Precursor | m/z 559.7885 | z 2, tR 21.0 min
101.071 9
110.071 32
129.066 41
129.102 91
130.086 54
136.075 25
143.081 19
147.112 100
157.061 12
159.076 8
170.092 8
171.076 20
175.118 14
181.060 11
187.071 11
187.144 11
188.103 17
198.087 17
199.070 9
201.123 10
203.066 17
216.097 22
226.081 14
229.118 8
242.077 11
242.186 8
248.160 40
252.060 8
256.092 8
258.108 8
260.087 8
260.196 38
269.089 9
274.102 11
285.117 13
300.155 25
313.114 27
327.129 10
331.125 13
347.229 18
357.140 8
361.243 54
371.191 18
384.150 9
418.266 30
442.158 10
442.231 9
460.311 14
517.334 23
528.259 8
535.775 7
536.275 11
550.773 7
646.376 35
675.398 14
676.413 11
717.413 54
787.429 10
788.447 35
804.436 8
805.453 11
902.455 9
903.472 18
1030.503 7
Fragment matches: {"y1 +K": 147.112, "y2 +T": 248.160, "y3 +V": 347.229, "y4 +A": 418.266, "y5 +V": 517.334, "y6 +E": 646.376, "y7 +A": 717.413, "y8 +A": 788.447, "y9 +D": 903.472, "b2 +AG": 129.066, "b3 +S": 216.097, "b4 +D": 331.125, "y1-H2O": 129.102, "y1-NH3": 130.086, "y11-NH3": 1030.503, "b3-H2O": 198.087, "b4-H2O": 313.114, "b5-H2O": 384.150, "a2": 101.071, "a3": 188.103, "int. AA": 143.081, "int. DA-CO": 159.076, "int. DA": 187.071, "int. VT": 201.123, "int. SD": 203.066, "int. EV": 229.118, "int. GSD-H2O": 242.077, "int. SDA-H2O": 256.092, "int. DAA": 258.108, "int. GSD": 260.087, "int. SDA": 274.102, "int. AEV": 300.155, "int. AAEV": 371.191}
Best hit: AGSDAAEVAVTK
Confidence in the match: 0.99
Modified residues: none; Elemental formula: C46H79N13O19; Error: +0.8 ppm; Bond coverage: 10 of 11; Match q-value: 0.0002; Measured neutral mass: 1117.562 Da; Residues whose order the peaks leave open: A1-G2

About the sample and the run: Proteins were proteolysed with trypsin. Instrument of acquisition: Q Exactive HF.